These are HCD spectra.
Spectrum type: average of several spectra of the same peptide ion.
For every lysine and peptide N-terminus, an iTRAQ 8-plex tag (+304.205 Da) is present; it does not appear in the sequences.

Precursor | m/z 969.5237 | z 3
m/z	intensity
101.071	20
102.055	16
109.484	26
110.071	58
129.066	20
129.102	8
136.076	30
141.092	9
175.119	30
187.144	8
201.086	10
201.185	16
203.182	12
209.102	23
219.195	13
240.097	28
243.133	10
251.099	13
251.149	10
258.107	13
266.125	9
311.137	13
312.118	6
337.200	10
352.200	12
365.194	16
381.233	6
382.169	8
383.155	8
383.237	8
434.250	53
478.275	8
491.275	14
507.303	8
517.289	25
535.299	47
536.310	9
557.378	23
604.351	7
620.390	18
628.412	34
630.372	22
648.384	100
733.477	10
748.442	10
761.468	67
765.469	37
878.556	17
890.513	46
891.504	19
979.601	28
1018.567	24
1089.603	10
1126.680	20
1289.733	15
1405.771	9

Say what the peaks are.
* 101.071 = immonium Q
* 102.055 = immonium E
* 110.071 = immonium H
* 129.066 = internal AG
* 136.076 = immonium Y
* 175.119 = y1
* 201.086 = internal AE
* 209.102 = internal HA
* 240.097 = internal EQ-18
* 243.133 = internal IE
* 251.149 = internal IH
* 258.107 = internal EQ
* 266.125 = internal HAG
* 311.137 = internal YF
* 352.200 = internal TIH
* 365.194 = internal HAGV
* 383.237 = y7^2
* 434.250 = b1
* 507.303 = a2
* 517.289 = b2-18
* 535.299 = b2
* 536.310 = b2 13C
* 557.378 = y5
* 620.390 = a3
* 628.412 = y6
* 630.372 = b3-18
* 648.384 = b3
* 733.477 = a4
* 748.442 = y7-17
* 761.468 = b4
* 765.469 = y7
* 878.556 = y8
* 890.513 = b5
* 891.504 = b5 13C
* 979.601 = y9
* 1018.567 = b6
* 1089.603 = b7
* 1126.680 = y10
* 1289.733 = y11

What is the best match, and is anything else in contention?
ETLIEQAEQGVDYFTIHAGVLLR
Confidence: high